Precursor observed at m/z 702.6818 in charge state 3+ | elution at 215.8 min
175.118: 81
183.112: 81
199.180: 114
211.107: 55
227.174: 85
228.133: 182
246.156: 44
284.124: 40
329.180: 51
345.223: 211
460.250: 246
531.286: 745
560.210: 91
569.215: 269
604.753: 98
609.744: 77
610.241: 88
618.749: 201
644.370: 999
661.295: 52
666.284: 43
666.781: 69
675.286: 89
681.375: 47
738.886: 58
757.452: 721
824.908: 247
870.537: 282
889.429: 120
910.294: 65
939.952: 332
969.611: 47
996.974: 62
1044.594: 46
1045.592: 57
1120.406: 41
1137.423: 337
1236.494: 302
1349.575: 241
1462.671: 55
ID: LNTEGDDSPADVLILADVAR with a sodium ion in place of a proton (+21.982 Da) (unlocalised) - 0.90
Neutral mass: 2105.024 Da
Ions assigned: 175.118 y1+, 199.180 internal LI-CO, 211.107 b2-NH3+, 227.174 internal LI, 228.133 b2+, 246.156 y2+, 284.124 internal PAD, 329.180 b3+, 345.223 y3+, 460.250 y4+, 531.286 y5+, 644.370 y6+, 738.886 y14++, 757.452 y7+, 824.908 y16++, 870.537 y8+, 889.429 y17++, 939.952 y18++, 969.611 y9+, 996.974 y19++, 1120.406 b11-NH3+, 1137.423 b11+, 1236.494 b12+, 1349.575 b13+, 1462.671 b14+

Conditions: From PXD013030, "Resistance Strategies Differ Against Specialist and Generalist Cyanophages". The sample: organism: Synechococcus; treatment: cyanophage infection. Digestion was done with trypsin. The measurements used Q Exactive as the mass spectrometer and HCD for fragmentation.